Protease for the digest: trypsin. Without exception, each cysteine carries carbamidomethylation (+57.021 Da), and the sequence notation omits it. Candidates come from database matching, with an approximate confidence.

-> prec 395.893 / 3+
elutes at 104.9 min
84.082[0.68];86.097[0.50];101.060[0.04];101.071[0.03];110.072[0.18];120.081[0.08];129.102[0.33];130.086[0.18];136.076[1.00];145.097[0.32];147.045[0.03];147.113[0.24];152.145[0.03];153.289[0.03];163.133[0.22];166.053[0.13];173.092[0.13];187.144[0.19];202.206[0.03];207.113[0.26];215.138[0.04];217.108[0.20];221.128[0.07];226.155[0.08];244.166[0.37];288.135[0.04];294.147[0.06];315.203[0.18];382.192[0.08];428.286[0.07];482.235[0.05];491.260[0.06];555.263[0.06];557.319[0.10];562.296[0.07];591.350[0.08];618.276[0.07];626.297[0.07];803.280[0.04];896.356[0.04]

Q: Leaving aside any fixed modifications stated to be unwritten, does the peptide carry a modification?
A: Modifications to report: none.

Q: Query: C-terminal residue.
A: Lysine, symbol K.

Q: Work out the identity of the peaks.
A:
y1 147.113
y2 244.166
y3 315.203
y4 428.286
y5 591.350
b3++ 173.092
b4 482.235
y1-H2O 129.102
y1-NH3 130.086
y2-H2O 226.155
imm. K-NH3 84.082
imm. L/I 86.097
imm. H 110.072
imm. Y 136.076

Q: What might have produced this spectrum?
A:
- KDTHLYIAPK (0.99)

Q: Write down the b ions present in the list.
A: b3 and b4.

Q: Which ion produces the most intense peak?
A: m/z 136.076 is identified as imm. Y, representing the immonium ion of tyrosine.

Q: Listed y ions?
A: y1, y2, y3, y4 and y5.

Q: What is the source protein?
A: RQC P-site tRNA stabilizing factor (rqcP, O25966, Helicobacter pylori), residues 72 to 81.